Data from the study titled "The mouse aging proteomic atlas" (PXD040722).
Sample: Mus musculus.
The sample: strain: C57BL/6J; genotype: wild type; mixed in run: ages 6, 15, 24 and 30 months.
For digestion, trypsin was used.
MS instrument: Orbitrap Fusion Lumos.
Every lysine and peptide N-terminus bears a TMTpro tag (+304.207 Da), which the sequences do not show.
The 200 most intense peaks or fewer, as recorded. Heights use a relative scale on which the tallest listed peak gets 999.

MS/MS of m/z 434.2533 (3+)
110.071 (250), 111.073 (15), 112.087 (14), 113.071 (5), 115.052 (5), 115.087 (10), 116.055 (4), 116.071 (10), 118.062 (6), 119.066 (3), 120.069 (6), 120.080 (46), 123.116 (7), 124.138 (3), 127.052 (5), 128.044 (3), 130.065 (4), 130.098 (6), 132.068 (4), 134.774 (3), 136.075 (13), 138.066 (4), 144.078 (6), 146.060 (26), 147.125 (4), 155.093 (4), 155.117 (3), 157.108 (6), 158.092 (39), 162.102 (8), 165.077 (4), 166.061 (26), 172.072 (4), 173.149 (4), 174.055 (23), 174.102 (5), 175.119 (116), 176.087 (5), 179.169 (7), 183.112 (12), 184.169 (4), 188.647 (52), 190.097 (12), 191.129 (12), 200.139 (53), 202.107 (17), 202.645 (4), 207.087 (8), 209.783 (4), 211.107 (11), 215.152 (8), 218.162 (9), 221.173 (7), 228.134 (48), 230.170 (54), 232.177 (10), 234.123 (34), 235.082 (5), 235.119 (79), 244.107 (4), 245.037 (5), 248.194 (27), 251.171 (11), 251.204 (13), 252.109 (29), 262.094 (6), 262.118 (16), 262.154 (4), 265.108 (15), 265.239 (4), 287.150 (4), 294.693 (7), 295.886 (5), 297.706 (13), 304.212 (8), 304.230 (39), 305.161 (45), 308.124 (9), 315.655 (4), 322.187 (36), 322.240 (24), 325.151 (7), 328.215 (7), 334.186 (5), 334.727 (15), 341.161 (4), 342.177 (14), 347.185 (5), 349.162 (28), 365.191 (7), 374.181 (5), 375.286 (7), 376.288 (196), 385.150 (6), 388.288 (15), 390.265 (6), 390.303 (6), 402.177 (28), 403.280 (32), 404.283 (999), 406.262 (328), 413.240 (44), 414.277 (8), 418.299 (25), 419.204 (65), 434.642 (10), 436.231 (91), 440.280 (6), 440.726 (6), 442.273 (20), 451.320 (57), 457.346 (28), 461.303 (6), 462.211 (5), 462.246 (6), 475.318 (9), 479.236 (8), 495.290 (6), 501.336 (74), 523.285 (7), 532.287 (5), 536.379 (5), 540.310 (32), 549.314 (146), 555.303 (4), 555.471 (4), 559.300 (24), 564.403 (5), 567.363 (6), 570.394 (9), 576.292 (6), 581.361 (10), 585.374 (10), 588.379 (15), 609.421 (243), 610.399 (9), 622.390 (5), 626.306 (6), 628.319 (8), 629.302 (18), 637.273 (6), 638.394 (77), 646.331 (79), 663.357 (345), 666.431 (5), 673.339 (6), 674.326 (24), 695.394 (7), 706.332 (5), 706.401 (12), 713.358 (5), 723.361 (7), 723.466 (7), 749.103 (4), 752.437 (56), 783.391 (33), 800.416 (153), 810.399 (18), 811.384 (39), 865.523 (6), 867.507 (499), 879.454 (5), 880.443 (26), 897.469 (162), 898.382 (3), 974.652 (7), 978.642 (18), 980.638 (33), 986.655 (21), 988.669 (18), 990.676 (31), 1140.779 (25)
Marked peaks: {"175.119": "y1", "322.187": "y2", "436.231": "y3", "549.314": "y4", "663.357": "y5", "800.416": "y6", "897.469": "y7", "404.283": "b1", "501.336": "b2", "638.394": "b3", "752.437": "b4", "865.523": "b5", "157.108": "y1-H2O", "158.092": "y1-NH3", "305.161": "y2-NH3", "419.204": "y3-NH3", "532.287": "y4-NH3", "646.331": "y5-NH3", "783.391": "y6-NH3", "880.443": "y7-NH3", "440.726": "y7-NH3^2", "555.303": "b7-NH3^2", "376.288": "a1", "610.399": "a3", "200.139": "internal-NI-CO", "228.134": "internal-NI", "234.123": "internal-NF-CO", "235.119": "internal-PH", "252.109": "internal-HN", "262.118": "internal-NF", "342.177": "internal-NIN", "349.162": "internal-PHN", "365.191": "internal-HNI", "462.246": "internal-PHNI", "479.236": "internal-HNIN", "576.292": "internal-PHNIN", "723.361": "internal-PHNINF", "110.071": "Imm-H", "112.087": "Imm-R-NH3", "120.080": "Imm-F", "111.073": "Imm-H 13C"}
Match: VPHNINFR
Estimated confidence: very high
Mods: only the fixed ones
Formula: C53[13C]7H94N16[15N]2O14
Theoretical neutral mass: 1299.7372 Da
Species: Mus musculus
Observed mass: 1299.738 Da
Order taken from the database: none